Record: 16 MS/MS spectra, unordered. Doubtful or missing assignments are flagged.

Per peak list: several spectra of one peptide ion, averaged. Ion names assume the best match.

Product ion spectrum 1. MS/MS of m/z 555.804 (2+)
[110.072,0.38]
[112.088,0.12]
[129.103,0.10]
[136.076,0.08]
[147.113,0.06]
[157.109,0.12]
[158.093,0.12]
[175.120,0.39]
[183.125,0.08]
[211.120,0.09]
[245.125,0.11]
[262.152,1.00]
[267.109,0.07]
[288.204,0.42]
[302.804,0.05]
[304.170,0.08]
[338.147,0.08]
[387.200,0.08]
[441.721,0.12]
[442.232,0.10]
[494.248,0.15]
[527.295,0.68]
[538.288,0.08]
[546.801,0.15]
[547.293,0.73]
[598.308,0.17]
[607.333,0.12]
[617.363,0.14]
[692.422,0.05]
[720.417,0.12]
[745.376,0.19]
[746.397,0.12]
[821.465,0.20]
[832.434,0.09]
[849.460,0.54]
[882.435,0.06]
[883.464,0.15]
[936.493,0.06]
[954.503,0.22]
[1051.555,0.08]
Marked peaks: 175.120 y1 | 262.152 y2 | 617.363 y5 | 883.464 y7 | 442.232 y7++ | 954.503 y8 | 494.248 b4 | 607.333 b5 | 304.170 b5++ | 720.417 b6 | 849.460 b7 | 936.493 b8 | 157.109 y1-H2O | 158.093 y1-NH3 | 245.125 y2-NH3 | 211.120 b2-NH3 | 832.434 b7-NH3 | 692.422 a6 | 821.465 a7 | 546.801 precursor-H2O++ | 547.293 precursor-NH3++ | 267.109 internal-HE | 338.147 internal-AHE | 110.072 H immonium | 112.088 R-NH3 immonium
Call: RAHEILESR
Confidence: 0.99
Bonds covered: 7 of 8

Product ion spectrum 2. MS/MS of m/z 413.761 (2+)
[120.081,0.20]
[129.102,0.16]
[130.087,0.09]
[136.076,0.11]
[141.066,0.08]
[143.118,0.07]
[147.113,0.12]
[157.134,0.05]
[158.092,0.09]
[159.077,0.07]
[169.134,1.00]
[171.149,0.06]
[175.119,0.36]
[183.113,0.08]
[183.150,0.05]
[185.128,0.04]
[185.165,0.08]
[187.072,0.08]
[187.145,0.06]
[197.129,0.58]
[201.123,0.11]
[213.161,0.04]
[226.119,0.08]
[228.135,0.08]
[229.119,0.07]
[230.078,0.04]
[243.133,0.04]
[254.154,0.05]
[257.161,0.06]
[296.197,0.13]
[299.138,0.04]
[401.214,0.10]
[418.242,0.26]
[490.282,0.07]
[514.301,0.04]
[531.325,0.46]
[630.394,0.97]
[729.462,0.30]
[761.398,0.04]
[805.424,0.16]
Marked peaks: 175.119 y1 | 418.242 y4 | 531.325 y5 | 630.394 y6 | 729.462 y7 | 197.129 b2 | 296.197 b3 | 158.092 y1-NH3 | 257.161 y2-NH3 | 401.214 y4-NH3 | 514.301 y5-NH3 | 169.134 a2 | 185.165 internal-VI-CO | 213.161 internal-VI
Call: PVVIGSVR
Confidence: 0.99
Bonds covered: 5 of 7

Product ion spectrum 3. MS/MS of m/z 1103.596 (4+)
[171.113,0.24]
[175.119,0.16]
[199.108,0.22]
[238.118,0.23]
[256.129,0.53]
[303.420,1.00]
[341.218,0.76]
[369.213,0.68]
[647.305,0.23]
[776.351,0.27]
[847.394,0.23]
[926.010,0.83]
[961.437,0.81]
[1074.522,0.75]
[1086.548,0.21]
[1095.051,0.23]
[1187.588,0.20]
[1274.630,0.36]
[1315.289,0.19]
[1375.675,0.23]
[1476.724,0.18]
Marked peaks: 175.119 y1 | 647.305 y5 | 776.351 y6 | 847.394 y7 | 961.437 y8 | 1074.522 y9 | 1187.588 y10 | 1274.630 y11 | 1375.675 y12 | 1476.724 y13 | 199.108 b2 | 256.129 b3 | 369.213 b4 | 238.118 b3-H2O | 171.113 a2 | 341.218 a4
Call: PTGLPFNSVIALELHGGKPLSPLVNAGAIATTSLINAENTEQR
Confidence: 0.90
Bonds covered: 13 of 42

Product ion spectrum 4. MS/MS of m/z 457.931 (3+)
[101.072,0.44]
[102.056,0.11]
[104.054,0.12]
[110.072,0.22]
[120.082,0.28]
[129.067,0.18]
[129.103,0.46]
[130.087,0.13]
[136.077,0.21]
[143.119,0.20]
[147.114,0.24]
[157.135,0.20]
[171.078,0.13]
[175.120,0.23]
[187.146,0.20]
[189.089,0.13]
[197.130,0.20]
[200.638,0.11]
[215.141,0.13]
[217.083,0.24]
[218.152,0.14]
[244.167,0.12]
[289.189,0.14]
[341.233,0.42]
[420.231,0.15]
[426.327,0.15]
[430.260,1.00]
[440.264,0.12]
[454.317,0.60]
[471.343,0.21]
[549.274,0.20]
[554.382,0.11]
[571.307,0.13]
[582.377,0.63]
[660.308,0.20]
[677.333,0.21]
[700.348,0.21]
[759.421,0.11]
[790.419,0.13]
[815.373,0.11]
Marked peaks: 147.114 y1 | 218.152 y2 | 289.189 y3 | 420.231 y4 | 549.274 y5 | 677.333 y6 | 790.419 y7 | 341.233 b3 | 454.317 b4 | 582.377 b5 | 129.103 y1-H2O | 130.087 y1-NH3 | 660.308 y6-NH3 | 426.327 a4 | 554.382 a5 | 101.072 Q immonium | 102.056 E immonium | 104.054 M immonium
Call: RALLQIQEMAAK
Confidence: 0.99
Bonds covered: 9 of 11

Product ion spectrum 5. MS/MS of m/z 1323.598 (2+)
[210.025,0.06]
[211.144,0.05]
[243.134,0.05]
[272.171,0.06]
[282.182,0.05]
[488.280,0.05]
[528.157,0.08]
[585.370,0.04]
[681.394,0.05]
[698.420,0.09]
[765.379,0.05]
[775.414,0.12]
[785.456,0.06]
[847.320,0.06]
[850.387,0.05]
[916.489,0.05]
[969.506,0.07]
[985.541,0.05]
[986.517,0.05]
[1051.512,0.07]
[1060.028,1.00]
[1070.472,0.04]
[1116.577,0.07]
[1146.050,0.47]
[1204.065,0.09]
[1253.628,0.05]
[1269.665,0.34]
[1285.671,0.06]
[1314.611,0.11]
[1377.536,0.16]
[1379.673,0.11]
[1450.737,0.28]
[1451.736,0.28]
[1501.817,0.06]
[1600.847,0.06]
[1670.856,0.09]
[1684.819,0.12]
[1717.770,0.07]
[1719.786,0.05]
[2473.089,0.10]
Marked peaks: 488.280 y4 | 698.420 y6 | 785.456 y7 | 916.489 y8 | 1269.665 y11 | 1670.856 y14 | 1060.028 y17++ | 1146.050 y19++ | 528.157 b5 | 847.320 b7 | 1377.536 b11 | 681.394 y6-NH3 | 969.506 y16-H2O++ | 1051.512 y17-NH3++ | 1314.611 precursor-H2O++ | 211.144 internal-PL | 243.134 internal-LE | 282.182 internal-PLA
Call: Q[-17.0265]EDGDYRESWQPQQMSPLALER
Confidence: 0.90
Bonds covered: 9 of 21

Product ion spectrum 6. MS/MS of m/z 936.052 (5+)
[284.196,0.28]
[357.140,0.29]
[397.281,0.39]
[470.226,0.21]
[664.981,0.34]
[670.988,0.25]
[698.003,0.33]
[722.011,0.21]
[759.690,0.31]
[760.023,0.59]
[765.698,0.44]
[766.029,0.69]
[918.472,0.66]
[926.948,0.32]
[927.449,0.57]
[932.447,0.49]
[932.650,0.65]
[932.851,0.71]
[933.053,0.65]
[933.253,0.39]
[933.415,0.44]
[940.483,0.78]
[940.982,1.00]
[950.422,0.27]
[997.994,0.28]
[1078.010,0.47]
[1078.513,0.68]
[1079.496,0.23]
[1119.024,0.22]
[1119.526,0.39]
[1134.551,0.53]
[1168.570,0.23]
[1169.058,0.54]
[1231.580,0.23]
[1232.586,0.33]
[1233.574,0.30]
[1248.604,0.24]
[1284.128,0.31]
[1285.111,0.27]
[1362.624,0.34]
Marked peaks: 940.982 y16++ | 1078.513 y18++ | 932.447 y24+++ | 1119.526 y29+++ | 765.698 b20+++ | 932.650 precursor-NH3^5 | 284.196 internal-VAL | 766.029 b20+++ isotope | 932.851 precursor-NH3^5 isotope | 933.053 precursor-NH3^5 2nd isotope | 933.253 precursor-NH3^5 3rd isotope
Call: QAFHDASFM[+15.9949]LRPAHQQQVADILC[+57.0215]DPEASEN[+0.9840]DKYVALQFLR
Confidence: 0.45
Lower-ranked matches: something else [0.55]

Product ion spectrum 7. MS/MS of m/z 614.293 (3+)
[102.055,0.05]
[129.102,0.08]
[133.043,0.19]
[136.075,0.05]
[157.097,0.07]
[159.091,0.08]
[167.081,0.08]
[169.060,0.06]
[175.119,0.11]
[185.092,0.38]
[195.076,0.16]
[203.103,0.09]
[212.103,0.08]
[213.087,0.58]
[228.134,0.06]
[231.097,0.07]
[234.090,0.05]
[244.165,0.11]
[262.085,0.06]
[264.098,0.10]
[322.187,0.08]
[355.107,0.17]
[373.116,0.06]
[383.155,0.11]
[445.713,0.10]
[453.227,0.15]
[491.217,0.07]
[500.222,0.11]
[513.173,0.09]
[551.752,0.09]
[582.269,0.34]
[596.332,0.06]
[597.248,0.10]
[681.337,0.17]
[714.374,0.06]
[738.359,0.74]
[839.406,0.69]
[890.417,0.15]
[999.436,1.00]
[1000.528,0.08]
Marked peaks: 175.119 y1 | 714.374 b6 | 551.752 b9++ | 102.055 E immonium | 133.043 C(cam) immonium | 159.091 W immonium
Call: REEVLSWSDEKFC[+57.0215]R
Confidence: 0.60
Lower-ranked matches: something else [0.40]

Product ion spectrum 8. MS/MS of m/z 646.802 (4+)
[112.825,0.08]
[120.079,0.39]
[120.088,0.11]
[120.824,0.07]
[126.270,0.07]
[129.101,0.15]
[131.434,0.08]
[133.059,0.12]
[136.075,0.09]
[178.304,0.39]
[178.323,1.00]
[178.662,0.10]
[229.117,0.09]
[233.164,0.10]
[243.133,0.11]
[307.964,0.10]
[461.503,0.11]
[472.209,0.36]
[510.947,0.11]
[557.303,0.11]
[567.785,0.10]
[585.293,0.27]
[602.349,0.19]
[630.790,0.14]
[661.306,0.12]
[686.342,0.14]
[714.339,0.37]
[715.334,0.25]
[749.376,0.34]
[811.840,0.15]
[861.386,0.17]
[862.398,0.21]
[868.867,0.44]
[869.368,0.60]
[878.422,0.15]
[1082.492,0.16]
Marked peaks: 602.349 y5 | 749.376 y6 | 862.398 y14++ | 472.209 b4 | 585.293 b5 | 714.339 b6 | 861.386 b7 | 868.867 b14++ | 129.101 y1-H2O | 557.303 a5 | 686.342 a6 | 630.790 precursor-CH4SO++++ | 120.079 F immonium | 715.334 b6 isotope | 869.368 b14++ isotope
Call: REDALEFSEKDWDDVM[+15.9949]N[+0.9840]LNIK
Confidence: 0.65
Lower-ranked matches: REDALEFSEKDWDDVM[+15.9949]NLN[+0.9840]IK [0.25]
The doubt is over which residue is modified.

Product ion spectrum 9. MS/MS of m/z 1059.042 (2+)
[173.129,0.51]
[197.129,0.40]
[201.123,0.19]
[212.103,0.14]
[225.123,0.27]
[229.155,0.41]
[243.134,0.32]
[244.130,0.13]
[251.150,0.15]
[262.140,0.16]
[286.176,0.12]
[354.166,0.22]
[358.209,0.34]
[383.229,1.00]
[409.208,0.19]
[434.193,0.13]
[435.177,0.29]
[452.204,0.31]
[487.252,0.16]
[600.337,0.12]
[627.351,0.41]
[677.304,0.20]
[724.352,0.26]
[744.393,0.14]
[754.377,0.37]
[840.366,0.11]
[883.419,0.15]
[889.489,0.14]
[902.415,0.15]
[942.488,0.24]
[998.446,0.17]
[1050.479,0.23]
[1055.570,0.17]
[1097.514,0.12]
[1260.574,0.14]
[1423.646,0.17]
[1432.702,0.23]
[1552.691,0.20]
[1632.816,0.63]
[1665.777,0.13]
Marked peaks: 358.209 y3 | 487.252 y4 | 600.337 y5 | 942.488 y8 | 1055.570 y9 | 1432.702 y12 | 1632.816 y14 | 244.130 y2-NH3 | 225.123 b2-NH3
Call: QIDKTVDDFINEVIEPNK
Confidence: 0.90
Bonds covered: 7 of 17

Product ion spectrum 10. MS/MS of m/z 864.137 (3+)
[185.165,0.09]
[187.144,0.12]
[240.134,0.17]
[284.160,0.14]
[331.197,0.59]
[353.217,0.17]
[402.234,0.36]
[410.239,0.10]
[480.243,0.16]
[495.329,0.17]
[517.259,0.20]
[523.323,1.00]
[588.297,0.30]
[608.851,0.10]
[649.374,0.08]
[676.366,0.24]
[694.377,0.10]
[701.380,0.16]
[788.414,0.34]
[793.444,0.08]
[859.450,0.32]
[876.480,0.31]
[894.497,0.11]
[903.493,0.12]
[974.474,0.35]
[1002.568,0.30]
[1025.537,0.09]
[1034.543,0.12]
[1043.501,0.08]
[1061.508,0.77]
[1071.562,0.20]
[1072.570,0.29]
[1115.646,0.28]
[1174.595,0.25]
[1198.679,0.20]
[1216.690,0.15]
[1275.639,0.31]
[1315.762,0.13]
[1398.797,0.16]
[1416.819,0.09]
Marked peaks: 331.197 y3 | 402.234 y4 | 517.259 y5 | 588.297 y6 | 701.380 y7 | 788.414 y8 | 859.450 y9 | 974.474 y10 | 1061.508 y11 | 1174.595 y12 | 1275.639 y13 | 1034.543 y21++ | 240.134 b2 | 410.239 b4 | 523.323 b5 | 903.493 b9 | 1002.568 b10 | 1115.646 b11 | 1216.690 b12 | 608.851 b12++ | 1315.762 b13 | 1416.819 b14 | 1043.501 y11-H2O | 1025.537 y21-H2O++ | 1198.679 b12-H2O | 649.374 b13-H2O++ | 1398.797 b14-H2O | 495.329 a5 | 480.243 internal-PPDAV
Call: Q[-17.0265]KVALPPDAVLTVTLSDASLADAPSK
Confidence: 0.99
Bonds covered: 18 of 25

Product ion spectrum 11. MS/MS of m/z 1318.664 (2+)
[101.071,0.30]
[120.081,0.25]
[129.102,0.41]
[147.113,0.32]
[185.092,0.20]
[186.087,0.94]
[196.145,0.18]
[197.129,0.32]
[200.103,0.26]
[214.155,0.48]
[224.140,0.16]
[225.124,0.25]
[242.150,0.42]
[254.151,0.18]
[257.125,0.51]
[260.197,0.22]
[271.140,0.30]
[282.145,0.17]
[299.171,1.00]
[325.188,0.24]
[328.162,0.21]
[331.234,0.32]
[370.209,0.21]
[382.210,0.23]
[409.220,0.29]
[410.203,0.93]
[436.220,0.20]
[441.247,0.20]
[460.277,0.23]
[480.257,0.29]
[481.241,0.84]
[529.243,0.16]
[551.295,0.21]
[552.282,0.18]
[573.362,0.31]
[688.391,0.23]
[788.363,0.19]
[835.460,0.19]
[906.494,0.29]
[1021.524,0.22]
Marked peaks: 147.113 y1 | 260.197 y2 | 331.234 y3 | 460.277 y4 | 573.362 y5 | 688.391 y6 | 835.460 y7 | 906.494 y8 | 1021.524 y9 | 242.150 b2 | 299.171 b3 | 129.102 y1-H2O | 224.140 b2-H2O | 225.124 b2-NH3 | 282.145 b3-NH3 | 409.220 b4-H2O | 410.203 b4-NH3 | 480.257 b5-H2O | 481.241 b5-NH3 | 551.295 b6-H2O | 552.282 b6-NH3 | 101.071 a1 | 214.155 a2 | 185.092 internal-PS | 186.087 internal-GQ | 200.103 internal-QA | 257.125 internal-GQA | 271.140 internal-QAA | 328.162 internal-GQAA | 370.209 internal-LGQA | 120.081 F immonium
Call: QLGQAAPSFGGTTGTLQDAFDLEALK
Confidence: 0.90
Bonds covered: 11 of 25

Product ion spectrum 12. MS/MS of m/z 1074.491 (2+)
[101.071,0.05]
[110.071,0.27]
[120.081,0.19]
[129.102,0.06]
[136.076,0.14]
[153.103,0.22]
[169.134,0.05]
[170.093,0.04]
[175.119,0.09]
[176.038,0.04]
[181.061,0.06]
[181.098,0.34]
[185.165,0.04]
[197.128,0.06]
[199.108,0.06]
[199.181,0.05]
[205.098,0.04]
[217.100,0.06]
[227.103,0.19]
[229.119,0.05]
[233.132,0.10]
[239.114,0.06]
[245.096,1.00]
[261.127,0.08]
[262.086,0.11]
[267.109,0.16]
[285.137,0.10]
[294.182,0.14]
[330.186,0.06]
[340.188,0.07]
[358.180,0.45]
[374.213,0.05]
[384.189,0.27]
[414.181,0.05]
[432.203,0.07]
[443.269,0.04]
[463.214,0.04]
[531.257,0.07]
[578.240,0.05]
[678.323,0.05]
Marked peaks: 384.189 y3 | 531.257 y4 | 678.323 y5 | 245.096 b2 | 358.180 b3 | 229.119 y2-H2O | 181.098 b2-CH4SO | 294.182 b3-CH4SO | 217.100 a2 | 330.186 a3 | 205.098 internal-GF | 233.132 internal-M[+15.9949]L-CO | 239.114 internal-HE-CO | 261.127 internal-M[+15.9949]L | 267.109 internal-HE | 285.137 internal-FH | 374.213 internal-M[+15.9949]LL | 414.181 internal-FHE | 432.203 internal-FFH | 101.071 Q immonium | 110.071 H immonium | 120.081 F immonium | 136.076 Y immonium
Call: PM[+15.9949]LLGFSDSSYQQFFHEV
Confidence: 0.90
Bonds covered: 5 of 17

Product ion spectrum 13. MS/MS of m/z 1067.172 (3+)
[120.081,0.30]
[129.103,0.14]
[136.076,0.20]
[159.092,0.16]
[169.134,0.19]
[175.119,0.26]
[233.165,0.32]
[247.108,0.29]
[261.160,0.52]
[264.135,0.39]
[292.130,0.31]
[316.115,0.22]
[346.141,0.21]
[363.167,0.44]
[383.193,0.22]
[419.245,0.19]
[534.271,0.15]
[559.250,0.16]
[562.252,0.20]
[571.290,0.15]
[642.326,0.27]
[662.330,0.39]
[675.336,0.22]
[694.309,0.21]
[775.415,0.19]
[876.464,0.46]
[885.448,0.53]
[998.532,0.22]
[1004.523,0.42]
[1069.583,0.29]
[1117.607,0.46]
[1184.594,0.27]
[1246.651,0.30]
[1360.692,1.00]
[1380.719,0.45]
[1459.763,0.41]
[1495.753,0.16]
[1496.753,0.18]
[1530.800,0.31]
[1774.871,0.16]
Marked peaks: 571.290 y4 | 642.326 y5 | 885.448 y8 | 998.532 y9 | 1184.594 y11 | 1380.719 y13 | 1495.753 y14 | 292.130 b2 | 363.167 b3 | 129.103 y1-H2O | 346.141 b3-NH3 | 559.250 b5-H2O | 264.135 a2 | 383.193 internal-PVDA | 120.081 F immonium | 136.076 Y immonium | 159.092 W immonium | 1496.753 y14 isotope
Call: QYAVDFSGDGHIN[+0.9840]LWDPVDAIGSVANYFK
Confidence: 0.90
Bonds covered: 9 of 28

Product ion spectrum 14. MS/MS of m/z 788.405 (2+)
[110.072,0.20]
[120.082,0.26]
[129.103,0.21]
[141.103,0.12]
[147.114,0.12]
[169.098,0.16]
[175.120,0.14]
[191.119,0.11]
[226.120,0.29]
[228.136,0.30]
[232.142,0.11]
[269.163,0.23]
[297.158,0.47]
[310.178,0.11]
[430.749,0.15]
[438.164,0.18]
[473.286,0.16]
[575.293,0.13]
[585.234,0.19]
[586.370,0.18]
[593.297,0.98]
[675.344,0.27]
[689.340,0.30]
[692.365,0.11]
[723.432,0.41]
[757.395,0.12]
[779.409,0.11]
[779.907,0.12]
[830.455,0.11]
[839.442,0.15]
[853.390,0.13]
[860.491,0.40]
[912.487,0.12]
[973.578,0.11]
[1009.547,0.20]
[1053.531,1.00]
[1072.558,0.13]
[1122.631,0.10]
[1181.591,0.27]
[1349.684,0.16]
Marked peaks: 175.120 y1 | 232.142 y2 | 473.286 y4 | 586.370 y5 | 723.432 y6 | 860.491 y7 | 430.749 y7++ | 973.578 y8 | 853.390 b7 | 438.164 b4-H2O | 585.234 b5-H2O | 779.409 precursor-H2O++ | 110.072 H immonium | 120.082 F immonium | 779.907 precursor-H2O++ isotope
Call: Q[-17.0265]QESFIHHIQIGR
Confidence: 0.99
Bonds covered: 7 of 12

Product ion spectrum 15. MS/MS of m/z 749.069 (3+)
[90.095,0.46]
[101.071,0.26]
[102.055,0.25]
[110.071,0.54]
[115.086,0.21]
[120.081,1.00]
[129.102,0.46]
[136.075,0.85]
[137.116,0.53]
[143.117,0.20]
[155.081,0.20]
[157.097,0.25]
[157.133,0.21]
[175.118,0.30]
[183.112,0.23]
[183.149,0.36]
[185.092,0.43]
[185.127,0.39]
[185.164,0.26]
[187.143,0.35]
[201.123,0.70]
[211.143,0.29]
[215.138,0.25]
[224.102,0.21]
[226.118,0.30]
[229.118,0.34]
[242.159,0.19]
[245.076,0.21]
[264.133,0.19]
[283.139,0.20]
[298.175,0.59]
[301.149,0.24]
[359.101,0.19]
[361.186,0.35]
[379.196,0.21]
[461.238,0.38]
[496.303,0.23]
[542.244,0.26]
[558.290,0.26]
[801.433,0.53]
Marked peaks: 175.118 y1 | 226.118 b2 | 558.290 y5-NH3 | 101.071 Q immonium | 110.071 H immonium
Call: PQADLVINLTPDKQHSDVVR
Confidence: 0.60
Lower-ranked matches: something else [0.40]

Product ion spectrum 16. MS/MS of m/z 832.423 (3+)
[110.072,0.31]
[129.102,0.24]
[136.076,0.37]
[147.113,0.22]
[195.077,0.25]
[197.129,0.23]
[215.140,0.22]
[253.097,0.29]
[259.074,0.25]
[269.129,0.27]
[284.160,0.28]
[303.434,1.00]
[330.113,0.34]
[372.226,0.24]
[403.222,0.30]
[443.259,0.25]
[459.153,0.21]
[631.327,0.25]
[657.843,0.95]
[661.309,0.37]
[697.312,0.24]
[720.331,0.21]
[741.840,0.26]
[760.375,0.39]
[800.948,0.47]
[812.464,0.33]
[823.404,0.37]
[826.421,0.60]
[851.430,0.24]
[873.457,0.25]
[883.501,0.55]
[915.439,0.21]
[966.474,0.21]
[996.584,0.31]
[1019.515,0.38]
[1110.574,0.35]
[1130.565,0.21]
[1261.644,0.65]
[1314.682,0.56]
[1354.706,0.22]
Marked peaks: 147.113 y1 | 372.226 y4 | 443.259 y5 | 812.464 y8 | 883.501 y9 | 996.584 y10 | 1110.574 y23++ | 129.102 y1-H2O | 259.074 b2-NH3 | 330.113 b3-NH3 | 459.153 b4-NH3 | 915.439 b9-H2O | 741.840 b15-NH3++ | 1130.565 b23-H2O++ | 826.421 precursor-H2O+++ | 110.072 H immonium
Call: QM[+15.9949]AESGVTLHADTAALAQLQAGPAK
Confidence: 0.90
Bonds covered: 7 of 24

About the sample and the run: organism=Escherichia coli. Tandem mass spectra were obtained by HCD.